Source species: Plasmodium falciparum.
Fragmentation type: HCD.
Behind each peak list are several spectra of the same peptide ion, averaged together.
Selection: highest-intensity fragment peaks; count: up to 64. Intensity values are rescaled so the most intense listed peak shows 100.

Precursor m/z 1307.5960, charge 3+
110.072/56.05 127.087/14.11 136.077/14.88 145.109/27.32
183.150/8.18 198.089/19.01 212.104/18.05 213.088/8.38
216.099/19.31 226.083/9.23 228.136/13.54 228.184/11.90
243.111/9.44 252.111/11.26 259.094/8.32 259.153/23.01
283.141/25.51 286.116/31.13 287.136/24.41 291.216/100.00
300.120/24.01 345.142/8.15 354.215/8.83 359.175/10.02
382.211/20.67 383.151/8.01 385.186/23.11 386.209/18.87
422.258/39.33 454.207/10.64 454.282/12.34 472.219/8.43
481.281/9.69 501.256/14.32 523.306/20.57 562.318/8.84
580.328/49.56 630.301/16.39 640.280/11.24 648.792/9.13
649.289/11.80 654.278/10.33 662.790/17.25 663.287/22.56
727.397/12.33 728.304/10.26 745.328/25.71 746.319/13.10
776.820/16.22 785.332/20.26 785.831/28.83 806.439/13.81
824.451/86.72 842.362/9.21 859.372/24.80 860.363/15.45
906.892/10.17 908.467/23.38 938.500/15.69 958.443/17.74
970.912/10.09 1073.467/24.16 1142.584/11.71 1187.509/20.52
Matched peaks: 291.216 is y1 +K(itraq4), 422.258 is y2 +M, 523.306 is y3 +T, 580.328 is y4 +G, 727.397 is y5 +F, 824.451 is y6 +P, 938.500 is y7 +N, 1142.584 is y9 +GF, 259.153 is b1 +(itraq4)-N, 501.256 is b3 +QN, 630.301 is b4 +E, 745.328 is b5 +D, 859.372 is b6 +N, 958.443 is b7 +V, 1073.467 is b8 +D, 1187.509 is b9 +N, 662.790 is b10²⁺ +H, 728.304 is b11²⁺ +M, 785.332 is b12²⁺ +N, 970.912 is b15²⁺ +IEE, 562.318 is y4-H2O, 806.439 is y6-H2O, 654.278 is b10-NH3²⁺, 776.820 is b12-NH3²⁺, 198.089 is internal SQ-H2O, 212.104 is internal NP, 216.099 is internal SQ, 228.136 is internal NI, 243.111 is internal QN, 252.111 is internal NH, 259.094 is internal EE, 345.142 is internal SQE, 359.175 is internal MNI, 383.151 is internal NHM, 110.072 is imm H, 145.109 is intact tag, 663.287 is b10²⁺ isotope, 746.319 is b5 isotope, 785.831 is b12²⁺ isotope, 860.363 is b6 isotope
What it could be:
1) (itraq4)-NQNEDNVDNHMNIEEISQEFFSGFNPFGTMK(itraq4) 99%
Chemical formula: C164[13C]6H250N44[15N]2O57S2
Theoretical neutral mass: 3919.7661 Da
Share of listed intensity explained: 71%
Bonds covered: 20 of 30